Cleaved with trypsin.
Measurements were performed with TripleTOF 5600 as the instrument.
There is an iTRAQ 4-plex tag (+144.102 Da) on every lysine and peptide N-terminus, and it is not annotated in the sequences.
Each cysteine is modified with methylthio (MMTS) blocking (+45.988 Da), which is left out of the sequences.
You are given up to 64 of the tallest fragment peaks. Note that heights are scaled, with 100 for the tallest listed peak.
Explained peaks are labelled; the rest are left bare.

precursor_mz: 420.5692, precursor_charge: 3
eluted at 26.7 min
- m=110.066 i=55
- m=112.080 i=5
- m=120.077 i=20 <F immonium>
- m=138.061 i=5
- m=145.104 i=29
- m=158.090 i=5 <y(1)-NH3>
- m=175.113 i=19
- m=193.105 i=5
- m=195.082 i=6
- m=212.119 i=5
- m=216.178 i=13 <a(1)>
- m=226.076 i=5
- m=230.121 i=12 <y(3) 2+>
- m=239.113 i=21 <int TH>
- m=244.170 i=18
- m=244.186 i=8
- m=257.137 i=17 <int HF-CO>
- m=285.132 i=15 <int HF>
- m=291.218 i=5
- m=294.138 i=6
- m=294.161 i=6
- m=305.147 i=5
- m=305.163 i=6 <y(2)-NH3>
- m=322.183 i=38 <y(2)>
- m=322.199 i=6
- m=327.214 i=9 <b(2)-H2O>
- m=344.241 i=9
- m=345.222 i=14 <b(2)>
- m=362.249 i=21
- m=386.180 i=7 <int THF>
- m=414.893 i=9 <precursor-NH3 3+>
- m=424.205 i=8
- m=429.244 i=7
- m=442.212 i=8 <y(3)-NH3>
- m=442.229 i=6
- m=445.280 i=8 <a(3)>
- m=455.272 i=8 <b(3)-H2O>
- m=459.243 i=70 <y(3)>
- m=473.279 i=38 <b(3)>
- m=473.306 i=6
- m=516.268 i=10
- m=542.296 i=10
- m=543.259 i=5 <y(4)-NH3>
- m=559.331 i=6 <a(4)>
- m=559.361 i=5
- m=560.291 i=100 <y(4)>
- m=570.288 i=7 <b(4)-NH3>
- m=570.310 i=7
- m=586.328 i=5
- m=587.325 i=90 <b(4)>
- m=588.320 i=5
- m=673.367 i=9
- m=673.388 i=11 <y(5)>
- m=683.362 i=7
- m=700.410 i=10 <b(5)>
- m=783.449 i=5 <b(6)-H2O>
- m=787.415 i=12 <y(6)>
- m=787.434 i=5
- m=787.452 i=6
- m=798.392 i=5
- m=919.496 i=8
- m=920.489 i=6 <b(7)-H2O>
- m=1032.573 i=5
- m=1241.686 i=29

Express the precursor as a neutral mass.
In daltons, 1258.686, from (m/z − 1.00728) × 3.

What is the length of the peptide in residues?
9 residues long.

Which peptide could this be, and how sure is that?
VTQNLTHFR (prob. 99%)

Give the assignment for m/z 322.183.
m/z 322.183, ion y(2), the last 2 residues (FR), charge 1+.

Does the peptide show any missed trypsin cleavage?
Zero.